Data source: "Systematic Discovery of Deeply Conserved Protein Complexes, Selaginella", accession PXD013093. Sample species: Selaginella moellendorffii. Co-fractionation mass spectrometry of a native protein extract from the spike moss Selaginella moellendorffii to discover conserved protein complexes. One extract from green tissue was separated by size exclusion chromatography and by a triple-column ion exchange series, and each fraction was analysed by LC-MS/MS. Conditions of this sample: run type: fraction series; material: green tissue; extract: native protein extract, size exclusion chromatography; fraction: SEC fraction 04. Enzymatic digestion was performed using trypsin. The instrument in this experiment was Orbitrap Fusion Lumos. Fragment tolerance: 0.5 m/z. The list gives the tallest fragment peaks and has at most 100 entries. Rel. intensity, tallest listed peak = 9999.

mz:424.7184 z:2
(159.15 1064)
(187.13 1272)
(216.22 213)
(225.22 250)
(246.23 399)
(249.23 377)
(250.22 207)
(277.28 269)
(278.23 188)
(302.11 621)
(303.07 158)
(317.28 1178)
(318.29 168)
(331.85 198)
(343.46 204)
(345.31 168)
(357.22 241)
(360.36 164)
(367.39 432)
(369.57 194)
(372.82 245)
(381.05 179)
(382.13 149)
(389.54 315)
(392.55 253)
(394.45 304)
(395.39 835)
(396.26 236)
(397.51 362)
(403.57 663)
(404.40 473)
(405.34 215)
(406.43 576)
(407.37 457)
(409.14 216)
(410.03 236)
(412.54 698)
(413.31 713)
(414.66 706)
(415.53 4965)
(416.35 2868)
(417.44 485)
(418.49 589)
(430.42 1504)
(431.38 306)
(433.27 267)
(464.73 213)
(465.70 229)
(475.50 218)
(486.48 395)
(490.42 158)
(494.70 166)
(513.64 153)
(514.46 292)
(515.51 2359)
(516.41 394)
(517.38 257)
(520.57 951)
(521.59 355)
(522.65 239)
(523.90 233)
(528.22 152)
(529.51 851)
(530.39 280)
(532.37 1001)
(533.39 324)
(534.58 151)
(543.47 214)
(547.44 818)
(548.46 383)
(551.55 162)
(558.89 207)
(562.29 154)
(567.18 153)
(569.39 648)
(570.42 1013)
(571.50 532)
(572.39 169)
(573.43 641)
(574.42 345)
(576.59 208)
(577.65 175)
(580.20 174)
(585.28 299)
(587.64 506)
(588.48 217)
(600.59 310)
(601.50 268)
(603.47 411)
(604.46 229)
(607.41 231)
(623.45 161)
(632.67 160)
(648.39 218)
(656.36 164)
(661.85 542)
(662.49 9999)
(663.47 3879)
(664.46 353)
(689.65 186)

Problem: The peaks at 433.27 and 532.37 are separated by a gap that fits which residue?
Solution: Subtraction gives 99.10, which matches the residue mass of valine (V) (99.07).

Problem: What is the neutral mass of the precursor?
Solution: 847.422 Da; that is (m/z − 1.00728) times 2.

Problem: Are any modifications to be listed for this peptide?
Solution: No, none to report.

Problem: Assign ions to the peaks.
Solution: 246.23 [y2 +AR] | 317.28 [y3 +A] | 547.44 [y5 +MV] | 662.49 [y6 +D] | 187.13 [b2 +SV] | 433.27 [b4 +DM] | 532.37 [b5 +V] | 603.47 [b6 +A] | 159.15 [a2] | 415.53 [p-H2O^2] | 533.39 [b5 isotope] | 548.46 [y5 isotope] | 663.47 [y6 isotope]

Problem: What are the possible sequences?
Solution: {"SVDMVAAR": 0.99}